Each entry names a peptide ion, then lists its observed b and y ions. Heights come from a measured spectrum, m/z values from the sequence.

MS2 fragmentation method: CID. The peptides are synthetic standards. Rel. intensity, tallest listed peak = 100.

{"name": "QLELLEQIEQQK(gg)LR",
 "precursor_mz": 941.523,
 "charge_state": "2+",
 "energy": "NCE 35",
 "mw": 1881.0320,
 "peak_list": [[288.203, 8, "y2+"], [371.193, 10, "b3+"], [484.277, 7, "b4+"], [530.341, 36, "y3+"], [597.361, 6, "b5+"], [643.347, 2, "y9++"], [658.399, 46, "y4+"], [699.889, 7, "y10++"], [726.403, 11, "b6+"], [756.431, 14, "y11++"], [786.458, 57, "y5+"], [820.952, 18, "y12++"], [854.462, 12, "b7+"], [877.494, 2, "y13++"], [915.501, 100, "y6+"], [967.546, 10, "b8+"], [1028.585, 50, "y7+"], [1096.589, 12, "b9+"], [1156.643, 49, "y8+"], [1224.647, 9, "b10+"], [1285.686, 58, "y9+"], [1352.706, 8, "b11+"], [1398.770, 19, "y10+"], [1511.854, 8, "y11+"], [1594.844, 5, "b12+"], [1640.897, 3, "y12+"], [1707.928, 9, "b13+"]]}

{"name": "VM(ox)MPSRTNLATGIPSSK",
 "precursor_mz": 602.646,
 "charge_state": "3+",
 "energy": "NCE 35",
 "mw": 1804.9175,
 "peak_list": [[247.111, 14, "b2+"], [345.195, 2, "y7++"], [359.672, 2, "b6++"], [378.152, 10, "b3+"], [418.230, 10, "y4+"], [467.218, 7, "b8++"], [523.760, 23, "b9++"], [531.314, 7, "y5+"], [544.801, 2, "y11++"], [559.278, 20, "b10++"], [588.335, 16, "y6+"], [638.313, 4, "b12++"], [666.367, 2, "y13++"], [689.383, 30, "y7+"], [694.855, 4, "b13++"], [714.894, 65, "y14++"], [743.381, 1, "b14++"], [760.420, 17, "y8+"], [780.414, 100, "y15++"], [819.385, 1, "b7+"], [853.932, 3, "y16++"], [873.504, 2, "y9+"], [933.428, 2, "b8+"], [1046.512, 2, "b9+"], [1117.549, 2, "b10+"]]}

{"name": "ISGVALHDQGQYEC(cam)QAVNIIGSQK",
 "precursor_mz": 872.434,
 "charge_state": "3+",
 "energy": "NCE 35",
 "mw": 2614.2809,
 "peak_list": [[258.145, 1, "b3+"], [275.171, 1, "y2+"], [357.213, 1, "b4+"], [362.203, 14, "y3+"], [419.225, 57, "y4+"], [428.250, 2, "b5+"], [529.304, 2, "y10++"], [532.309, 38, "y5+"], [541.334, 3, "b6+"], [553.783, 3, "b11++"], [609.319, 11, "y11++"], [635.315, 8, "b12++"], [645.393, 18, "y6+"], [673.840, 2, "y12++"], [678.393, 4, "b7+"], [699.836, 15, "b13++"], [755.372, 13, "y13++"], [759.436, 100, "y7+"], [779.851, 13, "b14++"], [793.420, 7, "b8+"], [819.401, 2, "y14++"], [843.881, 37, "b15++"], [847.912, 9, "y15++"], [858.504, 54, "y8+"], [879.399, 13, "b16++"], [911.941, 6, "y16++"], [921.479, 18, "b9+"], [929.541, 99, "y9+"], [969.455, 4, "y17++"], [978.500, 7, "b10+"], [985.955, 25, "b18++"], [1037.984, 8, "y18++"], [1042.497, 69, "b19++"], [1057.600, 19, "y10+"], [1094.526, 6, "y19++"], [1099.039, 87, "b20++"], [1106.559, 20, "b11+"], [1127.550, 36, "b21++"], [1130.045, 10, "y20++"], [1171.066, 7, "b22++"], [1179.579, 2, "y21++"], [1208.090, 5, "y22++"], [1217.631, 20, "y11+"], [1235.095, 13, "b23++"], [1251.606, 4, "y23++"], [1269.622, 11, "b12+"], [1346.673, 9, "y12+"], [1398.665, 11, "b13+"], [1509.737, 2, "y13+"], [1558.695, 3, "b14+"]]}

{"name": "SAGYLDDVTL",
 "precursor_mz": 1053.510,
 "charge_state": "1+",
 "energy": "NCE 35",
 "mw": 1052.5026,
 "peak_list": [[492.245, 4, "b5+"], [562.272, 1, "y5+"], [607.272, 10, "b6+"], [675.356, 4, "y6+"], [722.299, 12, "b7+"], [821.368, 100, "b8+"], [838.419, 2, "y7+"], [895.441, 8, "y8+"], [922.415, 45, "b9+"]]}

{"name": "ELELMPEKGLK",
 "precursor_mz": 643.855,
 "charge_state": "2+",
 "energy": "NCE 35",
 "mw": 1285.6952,
 "peak_list": [[243.134, 8, "b2+"], [317.218, 4, "y3+"], [372.177, 10, "b3+"], [445.313, 12, "y4+"], [458.270, 6, "y8++"], [485.261, 8, "b4+"], [514.260, 6, "b9++"], [522.792, 24, "y9++"], [574.356, 2, "y5+"], [579.334, 8, "y10++"], [616.301, 10, "b5+"], [671.409, 100, "y6+"], [802.449, 47, "y7+"], [842.396, 2, "b7+"], [915.533, 29, "y8+"], [1027.513, 2, "b9+"], [1044.576, 14, "y9+"], [1140.597, 6, "b10+"]]}

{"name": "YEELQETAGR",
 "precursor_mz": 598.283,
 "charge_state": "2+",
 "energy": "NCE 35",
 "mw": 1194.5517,
 "peak_list": [[175.119, 1, "y1+"], [232.140, 14, "y2+"], [293.113, 46, "b2+"], [303.178, 18, "y3+"], [404.225, 36, "y4+"], [422.156, 35, "b3+"], [452.230, 5, "y8++"], [516.751, 4, "y9++"], [533.268, 55, "y5+"], [535.240, 33, "b4+"], [661.326, 68, "y6+"], [663.298, 21, "b5+"], [774.410, 44, "y7+"], [792.341, 14, "b6+"], [893.389, 7, "b7+"], [903.453, 100, "y8+"], [964.426, 12, "b8+"], [1021.447, 3, "b9+"], [1032.496, 3, "y9+"]]}

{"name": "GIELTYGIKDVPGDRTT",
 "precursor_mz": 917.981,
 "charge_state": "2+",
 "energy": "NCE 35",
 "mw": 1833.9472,
 "peak_list": [[300.155, 3, "b3+"], [377.214, 21, "y3+"], [413.239, 7, "b4+"], [430.709, 1, "y8++"], [492.241, 3, "y4+"], [494.757, 2, "y9++"], [514.287, 6, "b5+"], [545.793, 8, "b10++"], [549.263, 7, "y5+"], [579.809, 2, "y11++"], [595.327, 2, "b11++"], [643.853, 2, "b12++"], [646.315, 100, "y6+"], [661.341, 10, "y12++"], [672.364, 4, "b13++"], [677.350, 7, "b6+"], [711.865, 21, "y13++"], [734.372, 8, "b7+"], [745.384, 93, "y7+"], [768.407, 55, "y14++"], [807.928, 17, "b15++"], [832.928, 36, "y15++"], [847.456, 38, "b8+"], [858.452, 43, "b16++"], [860.411, 57, "y8+"], [889.470, 4, "y16++"], [975.551, 4, "b9+"], [988.506, 36, "y9+"], [1090.578, 85, "b10+"], [1101.590, 16, "y10+"], [1158.611, 43, "y11+"], [1189.646, 64, "b11+"], [1286.699, 3, "b12+"], [1321.675, 22, "y12+"], [1343.721, 1, "b13+"], [1422.722, 23, "y13+"], [1458.747, 16, "b14+"], [1535.806, 3, "y14+"]]}

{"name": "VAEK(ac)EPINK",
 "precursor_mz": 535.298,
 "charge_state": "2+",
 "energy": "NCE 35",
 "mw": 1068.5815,
 "peak_list": [[171.113, 14, "b2+"], [261.156, 20, "y2+"], [300.155, 16, "b3+"], [374.240, 3, "y3+"], [385.724, 2, "y6++"], [450.245, 94, "y7++"], [470.261, 30, "b4+"], [471.293, 100, "y4+"], [485.764, 47, "y8++"], [599.304, 46, "b5+"], [600.335, 65, "y5+"], [696.356, 2, "b6+"], [770.441, 49, "y6+"], [809.440, 28, "b7+"], [899.483, 54, "y7+"], [923.483, 19, "b8+"], [970.520, 10, "y8+"]]}

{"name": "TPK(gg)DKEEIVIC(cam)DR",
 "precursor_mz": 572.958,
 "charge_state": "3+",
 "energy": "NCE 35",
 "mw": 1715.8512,
 "peak_list": [[175.119, 2, "y1+"], [199.108, 2, "b2+"], [282.134, 3, "y4++"], [290.146, 3, "y2+"], [331.668, 4, "y5++"], [342.687, 1, "b5++"], [388.210, 4, "y6++"], [407.209, 11, "b6++"], [441.246, 1, "b3+"], [450.177, 46, "y3+"], [452.731, 3, "y7++"], [471.730, 37, "b7++"], [528.272, 89, "b8++"], [563.261, 100, "y4+"], [577.806, 2, "b9++"], [634.348, 31, "b10++"], [638.814, 4, "y10++"], [662.329, 87, "y5+"], [684.367, 3, "b5+"], [714.364, 4, "b11++"], [759.883, 9, "y11++"], [771.877, 5, "b12++"], [775.413, 19, "y6+"], [808.409, 2, "y12++"], [813.410, 7, "b6+"], [904.456, 5, "y7+"], [942.453, 9, "b7+"], [1055.537, 5, "b8+"], [1154.605, 2, "b9+"]]}

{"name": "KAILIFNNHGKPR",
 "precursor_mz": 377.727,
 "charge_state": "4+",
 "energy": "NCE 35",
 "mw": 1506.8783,
 "peak_list": [[270.199, 3, "b5++"], [297.677, 1, "y5++"], [313.223, 4, "b3+"], [323.839, 41, "y8+++"], [343.734, 2, "b6++"], [354.699, 4, "y6++"], [361.533, 11, "y9+++"], [411.720, 46, "y7++"], [426.307, 49, "b4+"], [460.602, 2, "y12+++"], [485.254, 100, "y8++"], [539.392, 19, "b5+"], [541.796, 9, "y9++"], [598.338, 1, "y10++"]]}

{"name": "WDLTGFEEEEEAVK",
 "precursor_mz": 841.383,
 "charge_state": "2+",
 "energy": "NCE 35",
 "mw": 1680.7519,
 "peak_list": [[246.181, 2, "y2+"], [302.114, 13, "b2+"], [317.218, 5, "y3+"], [415.198, 17, "b3+"], [446.261, 5, "y4+"], [481.719, 5, "y8++"], [516.245, 16, "b4+"], [555.253, 8, "y9++"], [573.267, 3, "b5+"], [575.304, 17, "y5+"], [583.764, 4, "y10++"], [634.288, 10, "y11++"], [690.830, 30, "y12++"], [704.346, 20, "y6+"], [720.335, 25, "b6+"], [748.344, 9, "y13++"], [833.389, 66, "y7+"], [849.378, 2, "b7+"], [962.431, 44, "y8+"], [978.420, 7, "b8+"], [1107.463, 5, "b9+"], [1109.500, 35, "y9+"], [1166.521, 100, "y10+"], [1236.505, 5, "b10+"], [1267.569, 60, "y11+"], [1365.548, 7, "b11+"], [1380.653, 31, "y12+"], [1436.585, 5, "b12+"], [1495.680, 5, "y13+"], [1535.654, 21, "b13+"]]}

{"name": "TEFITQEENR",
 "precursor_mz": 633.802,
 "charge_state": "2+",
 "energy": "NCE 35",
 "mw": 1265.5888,
 "peak_list": [[231.098, 23, "b2+"], [289.162, 9, "y2+"], [378.166, 43, "b3+"], [418.204, 14, "y3+"], [445.222, 2, "y7++"], [491.250, 31, "b4+"], [518.757, 37, "y8++"], [547.247, 30, "y4+"], [592.298, 10, "b5+"], [675.306, 28, "y5+"], [720.356, 10, "b6+"], [776.353, 100, "y6+"], [849.399, 9, "b7+"], [889.437, 35, "y7+"], [978.441, 8, "b8+"], [1036.506, 64, "y8+"], [1092.484, 5, "b9+"]]}